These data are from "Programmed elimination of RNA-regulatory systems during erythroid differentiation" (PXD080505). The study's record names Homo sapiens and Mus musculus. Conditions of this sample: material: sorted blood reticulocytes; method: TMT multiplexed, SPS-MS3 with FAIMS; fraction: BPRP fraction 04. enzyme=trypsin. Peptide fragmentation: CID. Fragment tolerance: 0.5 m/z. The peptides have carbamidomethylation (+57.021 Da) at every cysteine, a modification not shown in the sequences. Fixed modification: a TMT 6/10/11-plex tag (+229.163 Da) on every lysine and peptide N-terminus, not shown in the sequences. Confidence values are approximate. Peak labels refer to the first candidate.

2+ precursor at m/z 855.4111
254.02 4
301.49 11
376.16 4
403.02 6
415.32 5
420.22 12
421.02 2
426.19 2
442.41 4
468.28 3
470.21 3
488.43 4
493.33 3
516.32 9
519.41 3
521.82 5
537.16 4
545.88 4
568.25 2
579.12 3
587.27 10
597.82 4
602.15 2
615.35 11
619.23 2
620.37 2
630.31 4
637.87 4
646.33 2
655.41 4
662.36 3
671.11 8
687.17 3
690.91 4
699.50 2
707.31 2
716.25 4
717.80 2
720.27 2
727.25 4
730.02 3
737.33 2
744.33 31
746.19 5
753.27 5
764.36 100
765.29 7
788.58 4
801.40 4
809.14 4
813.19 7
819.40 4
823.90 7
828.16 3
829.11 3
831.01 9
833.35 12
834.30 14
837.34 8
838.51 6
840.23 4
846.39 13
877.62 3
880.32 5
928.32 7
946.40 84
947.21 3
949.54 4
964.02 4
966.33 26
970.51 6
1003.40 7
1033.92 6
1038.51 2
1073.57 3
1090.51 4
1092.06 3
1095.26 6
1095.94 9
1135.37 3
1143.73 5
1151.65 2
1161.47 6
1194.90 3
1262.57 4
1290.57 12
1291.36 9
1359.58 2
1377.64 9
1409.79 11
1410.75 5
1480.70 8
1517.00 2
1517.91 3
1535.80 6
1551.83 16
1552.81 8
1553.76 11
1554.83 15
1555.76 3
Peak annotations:
  420.22 y4
  620.37 y6
  707.31 y7
  764.36 y8
  966.33 y10
  1409.79 y15
  301.49 b1
  415.32 b3
  516.32 b4
  615.35 b5
  744.33 b6
  946.40 b8
  1003.40 b9
  1090.51 b10
  1161.47 b11
  1290.57 b12
  1377.64 b13
  1535.80 b15
  1359.58 b13-H2O
  488.43 a4
  587.27 a5
  846.39 p-H2O²⁺
  765.29 y8 M+1
  947.21 b8 M+1
  1410.75 y15 M+1
Putative IDs:
1. AGGTVESDGSAESTGR | firm
Calculated monoisotopic mass: 1708.8067 Da | Share of listed intensity explained: 52% | Protein: Trinucleotide repeat-containing gene 6A protein (Tnrc6a, Q3UHK8) | Neutral mass: 1708.808 Da